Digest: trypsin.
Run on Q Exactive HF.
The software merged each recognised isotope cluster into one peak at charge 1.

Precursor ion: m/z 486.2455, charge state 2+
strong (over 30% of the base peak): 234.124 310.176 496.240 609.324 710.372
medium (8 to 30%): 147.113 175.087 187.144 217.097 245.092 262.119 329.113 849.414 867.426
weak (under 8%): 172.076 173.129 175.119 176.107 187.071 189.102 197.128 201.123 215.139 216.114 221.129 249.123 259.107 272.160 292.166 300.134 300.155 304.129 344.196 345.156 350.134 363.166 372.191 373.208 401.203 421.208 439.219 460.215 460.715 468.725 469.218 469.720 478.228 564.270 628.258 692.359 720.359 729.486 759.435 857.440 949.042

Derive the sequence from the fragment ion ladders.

Converting the precursor at m/z 486.2455 (2+) to neutral mass gives 970.476 Da.

y ions, from the C-terminus, starting at water plus a proton (19.018):
y1 147.113: +128.095 = K
y2 310.176: +163.063 = Y
y3 439.219: +129.043 = E
y4 496.240: +57.021 = G
y5 609.324: +113.084 = L/I
y6 710.372: +101.048 = T
y7 857.440: +147.068 = F
Step from the final y ion to the whole peptide (MH+): 114.04 = N

b series from the N-terminal end, starting value H+ (1.007):
b2 262.119: +261.112 = a gap that may be F + N (this step gives no order)
b3 363.166: +101.047 = T

The peptide matched here is NFTLGEYK; its mass is calculated as 970.476 Da. Caveat: nothing in these steps tells L from I.

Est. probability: 99%
Annotated peaks:
147.11	y1
310.18	y2
439.22	y3
496.24	y4
609.32	y5
710.37	y6
857.44	y7
262.12	b2
363.17	b3
292.17	y2-H2O
421.21	y3-H2O
478.23	y4-H2O
692.36	y6-H2O
245.09	b2-NH3
345.16	b3-H2O
234.12	a2
187.07	int GE
187.14	int TL-CO
197.13	int TL-H2O
215.14	int TL
221.13	int FT-CO
249.12	int FT
272.16	int TLG
300.16	int LGE
350.13	int GEY
401.20	int TLGE